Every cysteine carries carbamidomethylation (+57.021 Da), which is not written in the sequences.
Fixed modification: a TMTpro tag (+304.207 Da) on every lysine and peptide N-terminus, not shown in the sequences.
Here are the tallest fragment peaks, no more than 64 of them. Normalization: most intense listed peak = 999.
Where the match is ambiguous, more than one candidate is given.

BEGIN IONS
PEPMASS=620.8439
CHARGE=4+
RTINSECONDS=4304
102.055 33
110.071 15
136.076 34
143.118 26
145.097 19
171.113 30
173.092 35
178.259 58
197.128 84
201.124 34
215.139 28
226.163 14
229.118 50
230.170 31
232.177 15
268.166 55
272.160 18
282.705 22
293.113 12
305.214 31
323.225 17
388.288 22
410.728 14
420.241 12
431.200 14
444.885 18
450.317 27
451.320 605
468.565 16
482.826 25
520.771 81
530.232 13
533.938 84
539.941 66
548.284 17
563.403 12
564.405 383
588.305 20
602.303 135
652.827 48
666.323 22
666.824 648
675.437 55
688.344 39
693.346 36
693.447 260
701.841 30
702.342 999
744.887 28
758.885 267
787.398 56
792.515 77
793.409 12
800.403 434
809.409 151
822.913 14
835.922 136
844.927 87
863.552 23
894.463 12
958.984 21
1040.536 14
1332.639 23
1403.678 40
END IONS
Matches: {"RTEEGYYEAITAVELK": 0.99}
PTMs: only the fixed ones; Formula: C99[13C]14H180N22[15N]4O35; Monoisotopic mass: 2479.3456 Da; Precursor error: +0.4 ppm; Cleavages seen: 11 of 15; Species: Mus musculus; Measured neutral mass: 2479.346 Da
Annotated peaks: 102.06: E immonium, 136.08: Y immonium, 143.12: internal-AV-CO, 145.10: internal-TA-CO, 171.11: internal-AV, 173.09: internal-TA, 197.13: internal-IT-H2O, 201.12: internal-VE-CO, 215.14: internal-IT, 226.16: y1++, 229.12: internal-VE, 272.16: internal-TAV, 282.71: y2++, 293.11: internal-YE, 305.21: tag ion, 410.73: b4++, 451.32: y1, 520.77: b6++, 564.41: y2, 602.30: b7++, 666.82: b8++, 675.44: y3-H2O, 693.45: y3, 702.34: b9++, 758.89: b10++, 792.52: y4, 800.40: b11-H2O++, 809.41: b11++, 835.92: b12-H2O++, 844.93: b12++, 863.55: y5, 894.46: b13++, 958.98: b14++, 1040.54: b6, 1332.64: b8, 1403.68: b9

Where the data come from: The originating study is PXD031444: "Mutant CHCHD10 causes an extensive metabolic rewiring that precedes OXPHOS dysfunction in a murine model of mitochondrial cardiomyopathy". This one is from Mus musculus. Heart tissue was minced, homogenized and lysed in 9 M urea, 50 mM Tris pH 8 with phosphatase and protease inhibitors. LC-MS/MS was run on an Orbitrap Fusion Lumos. Recorded for this sample: material: heart. Proteins were digested with trypsin. The measurements used Orbitrap Fusion Lumos as the mass spectrometer and HCD for fragmentation.